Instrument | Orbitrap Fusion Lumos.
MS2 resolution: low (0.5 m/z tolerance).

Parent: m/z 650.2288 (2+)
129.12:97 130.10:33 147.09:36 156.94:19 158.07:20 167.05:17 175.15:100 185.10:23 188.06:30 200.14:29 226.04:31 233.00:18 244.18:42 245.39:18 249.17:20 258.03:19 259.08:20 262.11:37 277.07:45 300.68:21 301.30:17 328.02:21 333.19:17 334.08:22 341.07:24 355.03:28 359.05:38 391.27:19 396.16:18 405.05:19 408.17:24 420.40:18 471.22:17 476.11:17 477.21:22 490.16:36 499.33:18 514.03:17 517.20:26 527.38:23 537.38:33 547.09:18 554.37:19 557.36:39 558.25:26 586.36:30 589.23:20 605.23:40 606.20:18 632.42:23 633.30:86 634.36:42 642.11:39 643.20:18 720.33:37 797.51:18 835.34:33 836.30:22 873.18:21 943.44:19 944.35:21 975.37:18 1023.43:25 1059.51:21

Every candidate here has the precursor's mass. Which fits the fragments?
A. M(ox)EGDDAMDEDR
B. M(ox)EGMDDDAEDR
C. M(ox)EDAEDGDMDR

M(ox)EGMDDDAEDR, labeled B. b and y ion matches: 5 for A, 8 for B and 4 for C.

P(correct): 0.99
Peaks accounted for: 175.15: y1, 249.17: a2, 259.08: b2-H2O, 277.07: b2, 334.08: b3, 490.16: y4, 605.23: y5, 606.20: y5 13C, 720.33: y6, 835.34: y7, 836.30: y7 13C, 1023.43: y9